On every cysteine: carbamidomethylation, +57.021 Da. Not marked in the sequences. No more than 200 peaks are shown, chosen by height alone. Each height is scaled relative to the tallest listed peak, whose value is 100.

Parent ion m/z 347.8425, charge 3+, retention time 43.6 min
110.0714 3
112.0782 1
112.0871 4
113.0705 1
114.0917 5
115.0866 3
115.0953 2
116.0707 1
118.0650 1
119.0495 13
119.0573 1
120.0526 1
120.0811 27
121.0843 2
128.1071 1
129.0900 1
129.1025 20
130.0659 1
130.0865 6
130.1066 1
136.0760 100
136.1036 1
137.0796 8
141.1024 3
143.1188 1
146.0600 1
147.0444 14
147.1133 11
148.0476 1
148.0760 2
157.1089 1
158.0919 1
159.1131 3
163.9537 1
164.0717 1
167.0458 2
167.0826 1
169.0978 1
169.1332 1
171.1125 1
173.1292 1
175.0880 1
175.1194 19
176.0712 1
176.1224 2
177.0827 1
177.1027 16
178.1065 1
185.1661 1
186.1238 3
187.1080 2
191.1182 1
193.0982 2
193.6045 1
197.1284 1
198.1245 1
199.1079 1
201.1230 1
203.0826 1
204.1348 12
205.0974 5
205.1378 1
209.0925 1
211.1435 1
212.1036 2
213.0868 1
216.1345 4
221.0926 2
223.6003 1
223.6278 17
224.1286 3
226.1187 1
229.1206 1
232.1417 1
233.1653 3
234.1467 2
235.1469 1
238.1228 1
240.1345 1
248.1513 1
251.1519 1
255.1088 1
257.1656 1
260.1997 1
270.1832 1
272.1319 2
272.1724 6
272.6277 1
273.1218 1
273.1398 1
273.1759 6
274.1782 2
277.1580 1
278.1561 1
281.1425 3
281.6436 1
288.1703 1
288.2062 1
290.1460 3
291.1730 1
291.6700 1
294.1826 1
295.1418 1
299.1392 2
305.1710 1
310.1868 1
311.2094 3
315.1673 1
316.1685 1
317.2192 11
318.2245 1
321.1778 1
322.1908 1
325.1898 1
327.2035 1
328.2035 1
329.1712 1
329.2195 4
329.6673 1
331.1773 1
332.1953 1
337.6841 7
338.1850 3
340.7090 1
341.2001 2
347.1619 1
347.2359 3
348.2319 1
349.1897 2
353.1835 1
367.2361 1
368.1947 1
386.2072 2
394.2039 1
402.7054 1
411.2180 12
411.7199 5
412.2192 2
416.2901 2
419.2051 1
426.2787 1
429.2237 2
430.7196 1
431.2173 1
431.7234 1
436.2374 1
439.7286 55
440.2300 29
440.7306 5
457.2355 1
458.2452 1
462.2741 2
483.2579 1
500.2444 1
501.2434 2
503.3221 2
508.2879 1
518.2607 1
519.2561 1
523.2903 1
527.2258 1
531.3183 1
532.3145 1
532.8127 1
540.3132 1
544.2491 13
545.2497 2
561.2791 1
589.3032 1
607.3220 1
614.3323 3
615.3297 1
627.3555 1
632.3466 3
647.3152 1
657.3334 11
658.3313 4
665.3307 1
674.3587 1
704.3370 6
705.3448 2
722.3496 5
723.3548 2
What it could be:
1) YGFIDRDR (confidence 99%)
Theoretical neutral mass: 1040.5039 Da
Precursor mass error: +1.7 ppm
Explained intensity: 59%
Bond coverage: 7 of 7
Protein's organism: Bombyx mori
Neutral mass: 1040.506 Da
Order not fixed by the main ion series: none
Labelled peaks:
mz,ion
112.0871,imm. R-NH3
120.0811,imm. F
121.0843,imm. F iso1
136.0760,imm. Y
137.0796,imm. Y iso1
157.1089,y1-H2O
158.0919,y1-NH3
175.1194,y1
176.1224,y1 iso1
177.1027,int GF-CO
178.1065,int GF-CO iso1
193.0982,a2
201.1230,int ID-CO
203.0826,b2-H2O
205.0974,int GF
221.0926,b2
223.6278,y3++
224.1286,y3++ iso1
229.1206,int ID
272.6277,y4-NH3++
273.1218,y2-NH3
281.1425,y4++
281.6436,y4++ iso1
290.1460,y2
329.1712,y5-NH3++
337.6841,y5++
338.1850,y5++ iso1
402.7054,y6-NH3++
411.2180,y6++
411.7199,y6++ iso1
412.2192,y6++ iso2
429.2237,y3-NH3
430.7196,y7-H2O++
431.2173,y7-NH3++
431.7234,y7-NH3++ iso1
439.7286,y7++
440.2300,y7++ iso1
440.7306,y7++ iso2
500.2444,int IDRD
544.2491,y4-NH3
545.2497,y4-NH3 iso1
561.2791,y4
657.3334,y5-NH3
658.3313,y5-NH3 iso1
674.3587,y5
Probably co-isolated: SKLPNSVLGK (3+, m/z 348.21): y1 147.1133, y2 204.1348, b2 216.1345, y3 317.2192, b3 329.2195, y4 416.2901, y5 503.3221, b5 540.3132

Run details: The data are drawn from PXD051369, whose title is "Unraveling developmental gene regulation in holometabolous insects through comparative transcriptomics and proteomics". Species of origin: Bombyx mori. Recorded for this sample: material: whole animal; time: pupa, day 3 post-pupation; stage: pupa. Digestion enzyme: trypsin. Mass spectrometer: Orbitrap Exploris 480. Fragmentation method: HCD.